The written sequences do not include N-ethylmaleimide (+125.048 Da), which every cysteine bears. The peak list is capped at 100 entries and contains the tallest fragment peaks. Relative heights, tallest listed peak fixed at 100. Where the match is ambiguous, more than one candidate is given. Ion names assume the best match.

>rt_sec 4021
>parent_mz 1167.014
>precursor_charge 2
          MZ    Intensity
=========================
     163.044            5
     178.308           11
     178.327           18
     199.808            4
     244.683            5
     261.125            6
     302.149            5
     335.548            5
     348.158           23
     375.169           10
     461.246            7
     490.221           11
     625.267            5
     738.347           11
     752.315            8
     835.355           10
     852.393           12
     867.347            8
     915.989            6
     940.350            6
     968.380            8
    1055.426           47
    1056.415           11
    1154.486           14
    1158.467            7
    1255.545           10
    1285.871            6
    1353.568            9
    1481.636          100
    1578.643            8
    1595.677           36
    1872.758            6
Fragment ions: [(261.125, "int. M(+15.99)I"), (348.158, "b3"), (375.169, "int. M(+15.99)IN"), (461.246, "b4"), (490.221, "y4"), (738.347, "b6"), (752.315, "y6"), (835.355, "b7-NH3"), (852.393, "b7"), (867.347, "y7"), (968.380, "y8"), (1055.426, "y9"), (1154.486, "y10"), (1255.545, "y11"), (1481.636, "y13"), (1578.643, "y14-NH3"), (1595.677, "y14"), (1872.758, "y16")]
Putative peptide: TVM(+15.99)INYNPETVSTDFDEADR [confident]
PTMs: oxidation on M3 | Matched intensity: 76% | Bonds covered: 11 of 19 | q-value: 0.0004 | Order not shown by the fragments: T1-M3, N5-Y6, P8-E9, F15-D16, E17-R20

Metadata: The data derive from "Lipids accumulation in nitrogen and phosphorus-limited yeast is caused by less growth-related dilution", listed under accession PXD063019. Organisms in this study: Yarrowia lipolytica and Rhodotorula toruloides. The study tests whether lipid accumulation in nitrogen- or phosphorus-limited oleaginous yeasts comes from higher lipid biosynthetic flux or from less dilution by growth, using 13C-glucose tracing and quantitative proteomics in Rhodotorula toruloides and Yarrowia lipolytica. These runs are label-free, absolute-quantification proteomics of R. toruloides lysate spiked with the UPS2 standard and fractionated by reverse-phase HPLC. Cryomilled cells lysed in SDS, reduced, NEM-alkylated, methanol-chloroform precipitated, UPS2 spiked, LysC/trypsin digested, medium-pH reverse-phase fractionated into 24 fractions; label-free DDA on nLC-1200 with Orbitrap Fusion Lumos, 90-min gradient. Sample conditions: strain: IFO0880; material: cells; method: label-free data-dependent acquisition, Orbitrap Fusion Lumos. The proteins had been digested by trypsin. Dissociation method: HCD.